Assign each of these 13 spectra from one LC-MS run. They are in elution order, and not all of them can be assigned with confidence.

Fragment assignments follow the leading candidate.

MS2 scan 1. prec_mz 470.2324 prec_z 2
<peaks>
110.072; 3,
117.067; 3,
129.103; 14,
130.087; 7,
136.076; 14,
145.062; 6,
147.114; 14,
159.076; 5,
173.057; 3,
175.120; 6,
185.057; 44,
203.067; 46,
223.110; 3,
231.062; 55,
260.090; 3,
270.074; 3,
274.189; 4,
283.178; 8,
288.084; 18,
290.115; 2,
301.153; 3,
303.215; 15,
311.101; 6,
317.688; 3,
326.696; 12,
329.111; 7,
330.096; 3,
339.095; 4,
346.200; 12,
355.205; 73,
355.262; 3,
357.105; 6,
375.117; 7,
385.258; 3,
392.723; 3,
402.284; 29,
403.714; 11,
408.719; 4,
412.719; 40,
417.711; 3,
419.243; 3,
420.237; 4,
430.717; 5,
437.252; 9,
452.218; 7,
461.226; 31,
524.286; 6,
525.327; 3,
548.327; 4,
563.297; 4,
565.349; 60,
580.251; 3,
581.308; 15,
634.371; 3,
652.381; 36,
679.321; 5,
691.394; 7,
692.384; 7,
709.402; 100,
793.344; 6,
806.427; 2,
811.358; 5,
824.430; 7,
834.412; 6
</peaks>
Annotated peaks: [(709.402, "y6"), (355.205, "y6++"), (565.349, "y4"), (231.062, "b2"), (203.067, "a2"), (412.719, "y7++"), (652.381, "y5"), (461.226, "parent-H2O++"), (402.284, "y3"), (288.084, "b3"), (303.215, "y2"), (129.103, "y1-H2O"), (136.076, "imm(Y)"), (147.114, "y1"), (326.696, "y5++"), (346.200, "y6-H2O++"), (403.714, "y7-H2O++"), (283.178, "y4++"), (130.087, "y1-NH3"), (375.117, "b4"), (824.430, "y7"), (691.394, "y6-H2O"), (145.062, "int(GS)"), (357.105, "b4-H2O"), (793.344, "b7"), (548.327, "y4-NH3"), (634.371, "y5-H2O"), (385.258, "y3-NH3"), (173.057, "int(DG)"), (317.688, "y5-H2O++"), (270.074, "b3-H2O"), (117.067, "int(GS-CO)"), (260.090, "a3"), (419.243, "int(YVR)"), (806.427, "y7-H2O")]
Suggested sequence: DDGSYVRK [0.99]

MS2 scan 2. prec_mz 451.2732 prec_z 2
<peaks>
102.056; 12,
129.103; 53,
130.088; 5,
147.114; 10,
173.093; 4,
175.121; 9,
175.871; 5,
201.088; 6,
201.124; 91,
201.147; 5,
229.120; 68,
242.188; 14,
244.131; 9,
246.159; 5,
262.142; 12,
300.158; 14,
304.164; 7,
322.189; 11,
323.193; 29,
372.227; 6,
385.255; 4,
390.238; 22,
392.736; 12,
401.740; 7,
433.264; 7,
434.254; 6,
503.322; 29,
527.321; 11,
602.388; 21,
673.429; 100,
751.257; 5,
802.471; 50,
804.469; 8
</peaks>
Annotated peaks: [(673.429, "y6"), (201.124, "a2"), (229.120, "b2"), (129.103, "y1-H2O"), (802.471, "y7"), (503.322, "y4"), (390.238, "y3"), (602.388, "y5"), (300.158, "b3"), (242.188, "int(LK)"), (392.736, "y7-H2O++"), (262.142, "y2"), (102.056, "imm(E)"), (147.114, "y1"), (244.131, "y2-H2O"), (401.740, "y7++"), (201.088, "int(EA)"), (372.227, "y3-H2O"), (130.088, "y1-NH3"), (173.093, "int(EA-CO)")]
Suggested sequence: VEAVLKDK [0.99]

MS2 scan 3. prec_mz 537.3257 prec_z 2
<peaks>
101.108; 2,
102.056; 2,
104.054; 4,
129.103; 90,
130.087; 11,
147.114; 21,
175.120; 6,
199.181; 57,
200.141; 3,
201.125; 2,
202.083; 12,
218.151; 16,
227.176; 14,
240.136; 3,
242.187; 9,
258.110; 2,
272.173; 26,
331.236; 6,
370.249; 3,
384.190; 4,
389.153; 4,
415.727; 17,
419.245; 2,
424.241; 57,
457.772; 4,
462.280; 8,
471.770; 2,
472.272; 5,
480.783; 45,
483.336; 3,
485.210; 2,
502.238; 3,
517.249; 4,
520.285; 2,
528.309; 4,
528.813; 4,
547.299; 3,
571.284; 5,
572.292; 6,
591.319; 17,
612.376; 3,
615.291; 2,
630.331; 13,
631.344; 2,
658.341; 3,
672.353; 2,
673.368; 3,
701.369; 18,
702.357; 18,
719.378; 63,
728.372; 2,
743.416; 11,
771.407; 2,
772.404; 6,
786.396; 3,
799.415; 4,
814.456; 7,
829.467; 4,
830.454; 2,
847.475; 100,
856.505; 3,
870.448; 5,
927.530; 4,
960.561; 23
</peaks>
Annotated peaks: [(847.475, "y7"), (129.103, "y1-H2O"), (719.378, "y6"), (199.181, "a2"), (424.241, "y7++"), (480.783, "y8++"), (960.561, "y8"), (147.114, "y1"), (702.357, "y6-NH3"), (701.369, "y6-H2O"), (591.319, "y5"), (415.727, "y7-NH3++"), (218.151, "y2"), (227.176, "b2"), (743.416, "b6"), (130.087, "y1-NH3"), (242.187, "int(LK)"), (462.280, "y4"), (331.236, "y3"), (472.272, "y8-NH3++"), (528.813, "parent-NH3++"), (389.153, "int(QEM)"), (927.530, "b8"), (517.249, "int(KQEM)"), (104.054, "imm(M)"), (829.467, "y7-H2O"), (483.336, "b4"), (502.238, "int(QEML)"), (200.141, "y2-H2O"), (856.505, "b7"), (612.376, "b5"), (370.249, "int(LKQ)"), (201.125, "y2-NH3"), (102.056, "imm(E)"), (258.110, "int(QE)"), (830.454, "y7-NH3"), (101.108, "imm(K)")]
Suggested sequence: ILKQEMLAK [0.99]

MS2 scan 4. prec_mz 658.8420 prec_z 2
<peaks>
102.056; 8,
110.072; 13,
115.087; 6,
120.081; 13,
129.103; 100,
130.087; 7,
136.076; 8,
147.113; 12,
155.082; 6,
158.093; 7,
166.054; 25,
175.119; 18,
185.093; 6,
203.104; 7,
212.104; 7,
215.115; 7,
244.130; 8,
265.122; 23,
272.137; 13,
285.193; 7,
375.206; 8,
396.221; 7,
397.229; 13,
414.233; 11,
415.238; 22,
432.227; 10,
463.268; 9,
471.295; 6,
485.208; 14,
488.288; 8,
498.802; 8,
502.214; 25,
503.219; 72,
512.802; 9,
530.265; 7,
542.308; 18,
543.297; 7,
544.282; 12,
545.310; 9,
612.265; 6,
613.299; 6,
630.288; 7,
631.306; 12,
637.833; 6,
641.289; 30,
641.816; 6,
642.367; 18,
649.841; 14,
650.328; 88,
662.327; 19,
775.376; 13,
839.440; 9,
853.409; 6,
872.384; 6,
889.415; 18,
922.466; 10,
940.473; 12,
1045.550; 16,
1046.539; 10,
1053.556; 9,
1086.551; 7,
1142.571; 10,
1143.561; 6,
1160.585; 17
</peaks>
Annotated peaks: [(650.328, "parent-NH3++"), (175.119, "y1"), (542.308, "y6"), (889.415, "b8"), (1160.585, "y11"), (1045.550, "y10"), (649.841, "parent-H2O++"), (775.376, "b6"), (272.137, "b2"), (120.081, "imm(F)"), (1142.571, "b11"), (375.206, "int(FLN)"), (102.056, "imm(E)"), (158.093, "y1-NH3"), (215.115, "y2-NH3"), (212.104, "int(GGP)"), (872.384, "b8-NH3"), (1143.561, "y11-NH3")]
Suggested sequence: RDFLNEGGPVGR [0.80]

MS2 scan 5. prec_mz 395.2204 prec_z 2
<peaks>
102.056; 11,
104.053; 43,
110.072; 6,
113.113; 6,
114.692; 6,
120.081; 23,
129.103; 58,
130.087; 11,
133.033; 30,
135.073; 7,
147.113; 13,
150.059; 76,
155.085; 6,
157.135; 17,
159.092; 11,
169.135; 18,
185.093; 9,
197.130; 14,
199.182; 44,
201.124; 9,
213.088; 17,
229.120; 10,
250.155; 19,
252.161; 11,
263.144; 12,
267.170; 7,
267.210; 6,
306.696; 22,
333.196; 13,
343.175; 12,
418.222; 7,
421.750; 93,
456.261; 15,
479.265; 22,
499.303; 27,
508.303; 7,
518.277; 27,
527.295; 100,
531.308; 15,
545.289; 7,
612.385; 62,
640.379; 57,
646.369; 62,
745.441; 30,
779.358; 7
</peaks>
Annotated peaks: [(527.295, "b5"), (150.059, "y1"), (612.385, "a6"), (640.379, "b6"), (104.053, "imm(M)"), (499.303, "a5"), (456.261, "b4"), (343.175, "b3"), (263.144, "y2")]
Suggested sequence: ADRLALM [0.90]

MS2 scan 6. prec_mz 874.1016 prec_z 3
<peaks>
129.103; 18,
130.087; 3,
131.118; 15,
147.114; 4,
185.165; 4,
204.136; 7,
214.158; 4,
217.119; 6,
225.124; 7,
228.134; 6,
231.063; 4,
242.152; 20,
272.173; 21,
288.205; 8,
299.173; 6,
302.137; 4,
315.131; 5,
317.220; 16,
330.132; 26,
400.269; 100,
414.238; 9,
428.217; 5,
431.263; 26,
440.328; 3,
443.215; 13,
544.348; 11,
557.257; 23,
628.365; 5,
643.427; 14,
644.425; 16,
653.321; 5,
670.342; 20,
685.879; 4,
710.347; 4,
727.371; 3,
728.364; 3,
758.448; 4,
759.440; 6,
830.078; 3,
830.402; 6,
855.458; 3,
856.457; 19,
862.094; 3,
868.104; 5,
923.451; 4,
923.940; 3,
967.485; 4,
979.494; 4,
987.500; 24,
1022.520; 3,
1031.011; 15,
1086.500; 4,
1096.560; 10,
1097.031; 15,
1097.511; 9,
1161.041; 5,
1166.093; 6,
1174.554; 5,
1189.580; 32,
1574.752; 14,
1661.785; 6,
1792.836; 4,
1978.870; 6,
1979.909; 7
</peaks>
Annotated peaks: [(400.269, "y3"), (1189.580, "y21++"), (330.132, "int(VDD)"), (987.500, "y17++"), (242.152, "b2"), (129.103, "y1-H2O"), (1031.011, "y18++"), (1096.560, "y19++"), (225.124, "b2-NH3"), (299.173, "b3"), (628.365, "y11++"), (428.217, "b4"), (868.104, "parent-NH3+++"), (315.131, "int(QGE)"), (685.879, "y12++"), (147.114, "y1"), (214.158, "a2"), (130.087, "y1-NH3"), (1022.520, "y18-NH3++")]
Suggested sequence: LQGEMSPYEVDDSSPSIIRDPRK via the M+1 peak [0.90]

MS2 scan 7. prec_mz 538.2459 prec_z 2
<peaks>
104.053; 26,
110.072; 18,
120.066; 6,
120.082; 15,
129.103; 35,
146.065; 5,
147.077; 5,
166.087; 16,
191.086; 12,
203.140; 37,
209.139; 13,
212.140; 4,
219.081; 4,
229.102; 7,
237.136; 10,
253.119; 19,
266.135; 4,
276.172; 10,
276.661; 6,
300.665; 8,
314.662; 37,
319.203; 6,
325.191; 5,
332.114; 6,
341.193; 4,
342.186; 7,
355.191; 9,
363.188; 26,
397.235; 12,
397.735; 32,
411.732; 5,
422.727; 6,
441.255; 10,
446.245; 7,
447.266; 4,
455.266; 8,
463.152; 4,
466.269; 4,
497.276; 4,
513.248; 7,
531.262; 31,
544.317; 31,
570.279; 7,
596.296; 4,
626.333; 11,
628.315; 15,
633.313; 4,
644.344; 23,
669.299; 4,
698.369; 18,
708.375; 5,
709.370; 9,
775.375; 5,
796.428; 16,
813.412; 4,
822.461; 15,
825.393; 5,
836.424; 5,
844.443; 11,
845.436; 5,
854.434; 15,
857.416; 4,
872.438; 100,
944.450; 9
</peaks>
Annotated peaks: [(104.053, "imm(M)"), (120.082, "imm(F)"), (191.086, "a2"), (944.450, "y8"), (120.066, "y1"), (319.203, "y3"), (466.269, "y4"), (857.416, "y7"), (219.081, "b2"), (463.152, "b4")]
Suggested sequence: MSEDFFKAT [0.80]

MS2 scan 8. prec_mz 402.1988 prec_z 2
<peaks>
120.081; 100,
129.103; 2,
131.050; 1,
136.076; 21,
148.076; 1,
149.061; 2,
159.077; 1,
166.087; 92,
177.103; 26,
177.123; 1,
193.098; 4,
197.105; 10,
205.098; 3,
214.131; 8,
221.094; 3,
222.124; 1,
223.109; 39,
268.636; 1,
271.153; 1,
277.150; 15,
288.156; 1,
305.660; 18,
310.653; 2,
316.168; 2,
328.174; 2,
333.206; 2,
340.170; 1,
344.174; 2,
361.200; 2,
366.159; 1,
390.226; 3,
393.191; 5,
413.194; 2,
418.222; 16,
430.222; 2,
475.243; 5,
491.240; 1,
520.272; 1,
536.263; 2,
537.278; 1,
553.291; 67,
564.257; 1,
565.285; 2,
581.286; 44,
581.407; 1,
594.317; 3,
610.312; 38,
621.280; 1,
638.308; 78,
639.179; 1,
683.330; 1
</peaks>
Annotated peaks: [(120.081, "imm(F)"), (166.087, "y1"), (638.308, "b6"), (553.291, "a5"), (581.286, "b5"), (223.109, "y2"), (610.312, "a6"), (136.076, "imm(Y)"), (418.222, "b4"), (197.105, "b2-NH3"), (214.131, "b2"), (393.191, "parent-H2O++"), (193.098, "int(GY-CO)"), (205.098, "y2-H2O"), (390.226, "a4"), (221.094, "int(GY)"), (344.174, "b3-NH3"), (333.206, "a3"), (310.653, "b6-H2O++"), (361.200, "b3"), (621.280, "b6-NH3"), (564.257, "b5-NH3"), (148.076, "y1-H2O")]
Suggested sequence: GRFGYGF [0.98]

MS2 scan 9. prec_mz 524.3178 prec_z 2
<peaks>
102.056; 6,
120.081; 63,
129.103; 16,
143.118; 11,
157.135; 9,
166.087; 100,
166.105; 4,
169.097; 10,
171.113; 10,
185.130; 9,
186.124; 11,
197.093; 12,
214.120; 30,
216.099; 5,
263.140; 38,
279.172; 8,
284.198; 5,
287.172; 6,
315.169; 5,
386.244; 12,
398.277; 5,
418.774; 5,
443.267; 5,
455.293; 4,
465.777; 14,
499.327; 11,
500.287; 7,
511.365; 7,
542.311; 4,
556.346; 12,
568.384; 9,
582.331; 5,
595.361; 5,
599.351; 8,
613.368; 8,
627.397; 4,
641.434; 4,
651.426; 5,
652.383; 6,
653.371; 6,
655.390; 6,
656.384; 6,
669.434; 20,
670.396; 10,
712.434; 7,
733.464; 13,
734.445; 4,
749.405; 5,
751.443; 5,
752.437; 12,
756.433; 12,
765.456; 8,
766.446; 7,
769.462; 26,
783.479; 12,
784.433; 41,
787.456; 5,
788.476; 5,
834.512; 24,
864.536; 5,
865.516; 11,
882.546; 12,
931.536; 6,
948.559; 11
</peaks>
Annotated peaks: [(166.087, "y1"), (120.081, "imm(F)"), (214.120, "b2"), (769.462, "b8"), (834.512, "y8"), (465.777, "y9-H2O++"), (733.464, "y7"), (882.546, "b9"), (752.437, "b8-NH3"), (386.244, "int(TGKV)"), (197.093, "b2-NH3"), (143.118, "int(IG-CO)"), (948.559, "y9"), (186.124, "a2"), (865.516, "b9-NH3"), (171.113, "int(IG)"), (279.172, "y2"), (599.351, "b6"), (500.287, "b5"), (712.434, "b7"), (287.172, "a3"), (931.536, "y9-NH3"), (751.443, "b8-H2O"), (284.198, "int(IGL)"), (398.277, "int(GKVI)"), (864.536, "b9-H2O"), (582.331, "b6-NH3"), (216.099, "int(NT)"), (315.169, "b3")]
Suggested sequence: VNTGKVIGLF [0.99]

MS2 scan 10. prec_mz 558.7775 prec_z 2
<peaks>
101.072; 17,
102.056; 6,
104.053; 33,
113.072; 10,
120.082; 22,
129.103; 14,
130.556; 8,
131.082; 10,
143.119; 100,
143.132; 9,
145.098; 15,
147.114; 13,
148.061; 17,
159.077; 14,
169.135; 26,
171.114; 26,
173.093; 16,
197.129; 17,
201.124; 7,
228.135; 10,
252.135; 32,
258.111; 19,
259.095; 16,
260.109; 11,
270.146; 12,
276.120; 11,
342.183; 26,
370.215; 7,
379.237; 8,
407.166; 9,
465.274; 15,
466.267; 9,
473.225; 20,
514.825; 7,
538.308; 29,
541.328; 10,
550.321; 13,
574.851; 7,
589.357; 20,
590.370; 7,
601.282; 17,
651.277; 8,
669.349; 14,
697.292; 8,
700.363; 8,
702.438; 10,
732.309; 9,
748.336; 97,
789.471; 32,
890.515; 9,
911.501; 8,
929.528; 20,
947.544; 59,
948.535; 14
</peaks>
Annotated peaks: [(748.336, "y6"), (104.053, "imm(M)"), (252.135, "b3-H2O"), (538.308, "int(PVPPF)"), (342.183, "int(PPF)"), (120.082, "imm(F)"), (473.225, "int(PPFM)"), (258.111, "y2-H2O"), (148.061, "y1"), (601.282, "int(PPFMQ)"), (101.072, "imm(Q)"), (173.093, "b2"), (259.095, "y2-NH3"), (145.098, "a2"), (669.349, "int(PVPPFM)"), (270.146, "b3"), (276.120, "y2"), (407.166, "y3"), (466.267, "b5"), (651.277, "y5"), (102.056, "imm(E)")]
Suggested sequence: ATPVPPFMQE [0.99]

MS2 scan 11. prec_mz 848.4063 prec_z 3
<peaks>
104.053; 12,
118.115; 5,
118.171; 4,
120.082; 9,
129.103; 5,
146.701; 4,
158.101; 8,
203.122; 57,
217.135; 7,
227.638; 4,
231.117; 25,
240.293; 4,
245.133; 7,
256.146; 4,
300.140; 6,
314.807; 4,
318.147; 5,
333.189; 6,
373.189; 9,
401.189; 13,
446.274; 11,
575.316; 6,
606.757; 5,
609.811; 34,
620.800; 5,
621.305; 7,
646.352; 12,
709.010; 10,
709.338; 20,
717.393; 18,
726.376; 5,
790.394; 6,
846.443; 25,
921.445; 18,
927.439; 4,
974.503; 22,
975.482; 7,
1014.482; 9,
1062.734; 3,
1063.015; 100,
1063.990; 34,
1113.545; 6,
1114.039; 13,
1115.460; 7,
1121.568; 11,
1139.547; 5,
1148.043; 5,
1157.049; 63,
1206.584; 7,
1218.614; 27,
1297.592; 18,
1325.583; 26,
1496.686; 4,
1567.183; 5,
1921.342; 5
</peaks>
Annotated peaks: [(1063.015, "y18++"), (1157.049, "y20++"), (203.122, "a2"), (609.811, "y11++"), (1218.614, "y11"), (1325.583, "b11"), (231.117, "b2"), (846.443, "y8"), (974.503, "y9"), (921.445, "y16++"), (1297.592, "a11"), (717.393, "y7"), (1114.039, "y19++ 13C"), (401.189, "b4-H2O"), (104.053, "imm(M)"), (646.352, "y6"), (446.274, "y4"), (1121.568, "y10"), (373.189, "int(PFQ)"), (1014.482, "y17++"), (120.082, "imm(F)"), (1206.584, "y21++"), (1115.460, "b9"), (790.394, "y14++"), (300.140, "b3-H2O"), (333.189, "y3"), (575.316, "y5"), (1113.545, "y19++"), (1148.043, "y20-H2O++"), (318.147, "b3")]
Suggested sequence: MVSTPWFDEPIPFQEAAEIGTR + a sodium ion in place of a proton (+21.982 Da) (site open) [0.90]

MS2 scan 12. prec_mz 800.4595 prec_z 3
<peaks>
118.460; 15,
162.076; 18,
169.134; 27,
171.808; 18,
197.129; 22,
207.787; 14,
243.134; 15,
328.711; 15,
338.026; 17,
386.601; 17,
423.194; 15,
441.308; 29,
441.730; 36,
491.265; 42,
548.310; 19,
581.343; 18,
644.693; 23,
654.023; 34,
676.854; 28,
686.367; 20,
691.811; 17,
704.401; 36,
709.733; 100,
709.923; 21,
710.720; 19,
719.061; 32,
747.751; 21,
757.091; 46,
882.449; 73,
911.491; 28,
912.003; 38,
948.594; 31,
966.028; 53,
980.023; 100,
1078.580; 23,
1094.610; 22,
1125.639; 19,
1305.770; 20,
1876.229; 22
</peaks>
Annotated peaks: [(980.023, "b16++"), (882.449, "b7"), (491.265, "b8++"), (441.730, "b7++"), (948.594, "y8"), (441.308, "y4"), (676.854, "b11++"), (911.491, "b15++"), (1094.610, "b9"), (709.923, "y12++"), (1305.770, "y11"), (1125.639, "b19-H2O++"), (581.343, "b5")]
Suggested sequence: VRPEVWDVLEEVIKEHPVLL [0.90]

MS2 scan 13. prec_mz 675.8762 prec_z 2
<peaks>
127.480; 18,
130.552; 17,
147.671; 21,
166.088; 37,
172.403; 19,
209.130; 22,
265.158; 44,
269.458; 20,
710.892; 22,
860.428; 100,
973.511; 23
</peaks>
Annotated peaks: [(860.428, "b8"), (265.158, "y2"), (166.088, "y1"), (973.511, "b9")]
Suggested sequence: LM[+15.9949]GNSLLDIIVF [0.80]

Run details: Sample organism: Desulfofundulus sp. TPOSR. Recorded for this sample: strain: TPOSR (DSM 110707); genome: GCF_011393055.1; material: cells; treatment: methanol (20 mM) as electron donor; time: mid-exponential phase. Peptides were generated by digestion with trypsin. Fragmentation was carried out by HCD, with Orbitrap Exploris 480 as the instrument.